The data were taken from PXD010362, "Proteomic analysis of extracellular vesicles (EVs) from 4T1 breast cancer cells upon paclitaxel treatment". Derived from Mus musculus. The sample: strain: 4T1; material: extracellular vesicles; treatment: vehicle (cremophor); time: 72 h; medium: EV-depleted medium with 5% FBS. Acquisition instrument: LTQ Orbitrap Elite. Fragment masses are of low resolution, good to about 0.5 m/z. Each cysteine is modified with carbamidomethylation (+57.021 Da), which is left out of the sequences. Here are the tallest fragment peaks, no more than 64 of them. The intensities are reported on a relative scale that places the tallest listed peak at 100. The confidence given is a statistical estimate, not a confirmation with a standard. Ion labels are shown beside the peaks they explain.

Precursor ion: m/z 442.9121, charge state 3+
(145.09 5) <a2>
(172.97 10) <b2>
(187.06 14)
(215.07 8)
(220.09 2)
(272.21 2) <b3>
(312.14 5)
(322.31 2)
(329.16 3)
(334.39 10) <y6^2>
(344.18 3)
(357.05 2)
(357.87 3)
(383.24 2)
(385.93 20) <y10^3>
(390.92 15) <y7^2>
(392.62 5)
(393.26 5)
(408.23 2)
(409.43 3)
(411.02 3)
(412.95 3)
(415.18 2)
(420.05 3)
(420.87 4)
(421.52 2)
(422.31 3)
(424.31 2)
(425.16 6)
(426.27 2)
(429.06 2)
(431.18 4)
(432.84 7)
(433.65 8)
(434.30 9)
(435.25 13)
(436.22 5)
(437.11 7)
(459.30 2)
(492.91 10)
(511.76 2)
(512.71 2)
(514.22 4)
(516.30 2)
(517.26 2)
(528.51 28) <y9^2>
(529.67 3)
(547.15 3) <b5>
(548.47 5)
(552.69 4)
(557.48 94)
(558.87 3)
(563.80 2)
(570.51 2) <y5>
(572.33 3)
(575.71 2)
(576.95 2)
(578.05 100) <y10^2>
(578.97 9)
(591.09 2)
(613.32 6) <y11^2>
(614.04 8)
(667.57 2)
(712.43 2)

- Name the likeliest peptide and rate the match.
  TAVCDIPPRGLK (probable) or (+42.01)-EAVT(+79.97)FLRKIK (outside chance)

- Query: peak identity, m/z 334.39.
  The peak at m/z 334.39 is assigned to y6^2, which represents the last 6 residues (PPRGLK), charge 2+.

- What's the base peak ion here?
  m/z 578.05 corresponds to y10^2, i.e. the last 10 residues (VCDIPPRGLK), charge 2+.

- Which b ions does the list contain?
  b2, b3 and b5.